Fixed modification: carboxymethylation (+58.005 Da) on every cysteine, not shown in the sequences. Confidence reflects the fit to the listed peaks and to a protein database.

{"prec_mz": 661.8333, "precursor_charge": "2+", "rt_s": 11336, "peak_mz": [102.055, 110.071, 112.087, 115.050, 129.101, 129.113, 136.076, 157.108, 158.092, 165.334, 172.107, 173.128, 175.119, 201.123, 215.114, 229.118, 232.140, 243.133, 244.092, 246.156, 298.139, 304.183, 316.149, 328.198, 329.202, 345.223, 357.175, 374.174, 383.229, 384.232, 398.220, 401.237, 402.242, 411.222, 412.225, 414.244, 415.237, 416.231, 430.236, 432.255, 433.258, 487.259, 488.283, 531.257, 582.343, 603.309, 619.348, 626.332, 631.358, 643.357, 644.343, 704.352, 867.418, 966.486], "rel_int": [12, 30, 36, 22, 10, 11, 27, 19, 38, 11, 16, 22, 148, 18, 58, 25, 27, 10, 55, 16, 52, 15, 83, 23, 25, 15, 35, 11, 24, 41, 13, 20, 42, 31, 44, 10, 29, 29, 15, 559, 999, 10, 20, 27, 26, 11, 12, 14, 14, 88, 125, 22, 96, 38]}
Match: GGELVYTDLEAR
Reliability: confident, 99%
Mods: none; Theoretical neutral mass: 1321.6514 Da; Matched intensity: 19%; Backbone bonds with an ion: 9 of 11; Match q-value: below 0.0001; Measured neutral mass: 1321.652 Da; Residues whose order the peaks leave open: L9-E10
Annotated peaks:
175.119	y1
246.156	y2
488.283	y4
603.309	y5
704.352	y6
867.418	y7
966.486	y8
115.050	b2
244.092	b3
357.175	b4
157.108	y1-H2O
158.092	y1-NH3
102.055	imm E
112.087	imm R-NH3
129.113	imm R
136.076	imm Y

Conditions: Species in the dataset: Callithrix jacchus and Mus musculus. Recorded for this sample: health: normal; time: adult; extract: postsynaptic density fraction. Digestion of the proteins employed trypsin. Spectra from Q Exactive HF-X, fragmentation method HCD.